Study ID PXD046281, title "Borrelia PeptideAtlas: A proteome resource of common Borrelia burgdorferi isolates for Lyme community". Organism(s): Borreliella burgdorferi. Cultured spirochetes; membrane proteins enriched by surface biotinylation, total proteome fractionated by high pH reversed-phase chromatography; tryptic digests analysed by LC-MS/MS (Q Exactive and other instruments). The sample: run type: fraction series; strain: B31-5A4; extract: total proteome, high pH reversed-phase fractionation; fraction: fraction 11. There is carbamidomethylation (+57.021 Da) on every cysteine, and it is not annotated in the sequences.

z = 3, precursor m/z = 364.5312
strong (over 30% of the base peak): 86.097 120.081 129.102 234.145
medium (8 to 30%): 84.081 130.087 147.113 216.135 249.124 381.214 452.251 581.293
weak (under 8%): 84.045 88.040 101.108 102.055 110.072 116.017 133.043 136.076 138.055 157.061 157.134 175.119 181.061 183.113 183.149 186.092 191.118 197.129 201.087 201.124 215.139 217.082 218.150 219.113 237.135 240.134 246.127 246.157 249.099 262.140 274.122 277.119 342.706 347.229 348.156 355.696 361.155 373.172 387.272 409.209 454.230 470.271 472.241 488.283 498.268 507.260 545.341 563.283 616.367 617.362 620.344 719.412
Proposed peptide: DEKVICLSK (99%)
PTMs: only the fixed ones; Calculated monoisotopic mass: 1090.5692 Da; Error: +2.3 ppm; Bond coverage: 6 of 8; Precursor neutral mass: 1090.572 Da; Residues the ladder does not order: D1-K3
Fragment matches:
84.045 → imm(E-H2O)
84.081 → imm(K-NH3)
86.097 → imm(L/I)
88.040 → a(1)
101.108 → imm(K)
102.055 → imm(E)
129.102 → y(1)-H2O
130.087 → y(1)-NH3
133.043 → imm(C(cam))
147.113 → y(1)
216.135 → y(2)-H2O
217.082 → a(2)
234.145 → y(2)
347.229 → y(3)
361.155 → int(CLS)
373.172 → b(3)
454.230 → b(4)-H2O
472.241 → b(4)
507.260 → y(4)
620.344 → y(5)
719.412 → y(6)